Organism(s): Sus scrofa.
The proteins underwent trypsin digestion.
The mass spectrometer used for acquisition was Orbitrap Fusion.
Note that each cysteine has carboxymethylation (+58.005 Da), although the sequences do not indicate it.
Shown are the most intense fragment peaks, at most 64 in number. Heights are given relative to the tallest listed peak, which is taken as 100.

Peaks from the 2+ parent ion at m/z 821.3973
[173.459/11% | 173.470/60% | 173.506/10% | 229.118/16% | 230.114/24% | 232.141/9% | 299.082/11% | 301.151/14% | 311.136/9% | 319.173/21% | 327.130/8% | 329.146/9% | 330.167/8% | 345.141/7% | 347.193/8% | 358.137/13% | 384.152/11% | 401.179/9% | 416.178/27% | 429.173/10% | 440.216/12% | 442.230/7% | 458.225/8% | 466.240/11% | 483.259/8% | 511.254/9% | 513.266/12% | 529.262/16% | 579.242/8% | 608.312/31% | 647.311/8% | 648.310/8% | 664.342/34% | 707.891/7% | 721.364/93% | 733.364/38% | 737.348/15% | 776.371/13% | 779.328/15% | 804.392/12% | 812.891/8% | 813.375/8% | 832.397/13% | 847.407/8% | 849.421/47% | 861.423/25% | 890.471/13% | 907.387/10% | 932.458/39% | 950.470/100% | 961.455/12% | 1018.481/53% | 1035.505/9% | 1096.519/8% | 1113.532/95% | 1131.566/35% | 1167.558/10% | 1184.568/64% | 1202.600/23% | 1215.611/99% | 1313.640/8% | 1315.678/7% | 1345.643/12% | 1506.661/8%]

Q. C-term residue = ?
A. That is arginine (R).

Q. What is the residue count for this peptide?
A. Number of residues: 15.

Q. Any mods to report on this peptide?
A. None.

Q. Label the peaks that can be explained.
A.
- 229.118: b2
- 230.114: int TQ
- 232.141: y2
- 301.151: int TQA
- 319.173: y3
- 327.130: int DTQ-18
- 330.167: b3
- 345.141: int DTQ
- 416.178: int DTQA
- 440.216: b4-18
- 458.225: b4
- 466.240: y4
- 511.254: b5-18
- 529.262: b5
- 647.311: y6-17
- 648.310: y12-17^2+
- 664.342: y6
- 721.364: y7
- 812.891: parent-17^2+
- 832.397: y8-17
- 849.421: y8
- 932.458: y9-18
- 950.470: y9
- 1113.532: y10
- 1184.568: y11

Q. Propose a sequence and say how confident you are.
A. IDTQAYTQGPTFSGR
Conf.: 99%

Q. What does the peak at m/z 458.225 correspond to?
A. Peak at m/z 458.225, assigned b4: the first 4 residues (IDTQ), charge 1+.

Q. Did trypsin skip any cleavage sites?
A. There are none.